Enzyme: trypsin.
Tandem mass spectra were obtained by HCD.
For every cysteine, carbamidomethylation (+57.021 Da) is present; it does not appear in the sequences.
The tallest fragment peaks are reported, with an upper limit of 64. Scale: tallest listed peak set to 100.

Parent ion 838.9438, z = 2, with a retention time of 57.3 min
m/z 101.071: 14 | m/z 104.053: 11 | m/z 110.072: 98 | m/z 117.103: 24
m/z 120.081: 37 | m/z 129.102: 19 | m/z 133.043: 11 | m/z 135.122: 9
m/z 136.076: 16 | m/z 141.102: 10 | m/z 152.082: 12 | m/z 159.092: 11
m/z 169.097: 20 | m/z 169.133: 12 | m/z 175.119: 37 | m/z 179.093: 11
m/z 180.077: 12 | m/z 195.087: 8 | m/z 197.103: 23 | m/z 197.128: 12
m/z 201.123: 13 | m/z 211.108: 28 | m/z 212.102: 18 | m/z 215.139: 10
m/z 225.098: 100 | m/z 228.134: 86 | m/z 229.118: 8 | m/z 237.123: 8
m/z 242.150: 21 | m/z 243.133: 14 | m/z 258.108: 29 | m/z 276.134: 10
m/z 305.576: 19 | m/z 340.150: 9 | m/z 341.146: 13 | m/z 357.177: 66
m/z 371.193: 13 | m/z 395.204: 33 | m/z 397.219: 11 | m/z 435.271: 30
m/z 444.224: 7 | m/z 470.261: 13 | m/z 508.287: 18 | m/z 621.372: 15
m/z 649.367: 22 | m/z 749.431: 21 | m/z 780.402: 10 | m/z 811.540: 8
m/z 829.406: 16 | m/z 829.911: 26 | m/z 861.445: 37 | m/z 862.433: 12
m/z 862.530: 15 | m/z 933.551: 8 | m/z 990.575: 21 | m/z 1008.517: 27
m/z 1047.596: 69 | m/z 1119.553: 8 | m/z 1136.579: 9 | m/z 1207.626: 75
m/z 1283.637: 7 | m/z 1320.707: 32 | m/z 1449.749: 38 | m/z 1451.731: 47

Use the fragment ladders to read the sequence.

A neutral mass of 1675.873 Da follows from the precursor at m/z 838.9438 with charge 2+.

y fragments, read from the C-terminus, starting with one water and one proton (19.018):
y1 175.119: +156.101 = R
y3 395.204: +220.085 = a mass that would fit G + Y
y4 508.287: +113.083 = L/I
y5 621.372: +113.085 = L/I
y6 749.431: +128.059 = Q
y8 933.551: +184.120 = a mass that would fit A + L/I
y9 990.575: +57.024 = G
y10 1047.596: +57.021 = G
y11 1207.626: +160.030 = C(+57.02)
y12 1320.707: +113.081 = L/I
y13 1449.749: +129.042 = E
Gap from the last y ion to MH+: 227.13 = a mass that would fit A + R, or L/I + N, or Q + V

Reading the b ions from the N-terminus, with a proton (1.007) as the start:
b2 228.134: +227.127 = a mass that would fit A + R, or L/I + N, or Q + V
b3 357.177: +129.043 = E
b4 470.261: +113.084 = L/I

Together the steps give [227.127]ELCGG[184.120]QLL[220.085]R, with each open stretch written as its mass. L is written for L/I.

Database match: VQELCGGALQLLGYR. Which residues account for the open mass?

227.127 Da is VQ, whose residues add up to 227.127.
184.120 Da is AL, whose residues add up to 184.121.
220.085 Da is GY, whose residues add up to 220.085.
The peptide's calculated mass is 1675.872 Da.

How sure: almost certain, 99%
Fragment assignments: 175.119 (y_1); 395.204 (y_3); 508.287 (y_4); 621.372 (y_5); 749.431 (y_6); 933.551 (y_8); 990.575 (y_9); 1047.596 (y_10); 1207.626 (y_11); 1320.707 (y_12); 1449.749 (y_13); 228.134 (b_2); 357.177 (b_3); 470.261 (b_4); 780.402 (y_14-H2O^2); 211.108 (b_2-NH3); 340.150 (b_3-NH3); 215.139 (internal EL-CO); 242.150 (internal LQ); 243.133 (internal EL); 258.108 (internal QE); 371.193 (internal QEL); 101.071 (immonium Q); 133.043 (immonium C(cam)); 136.076 (immonium Y)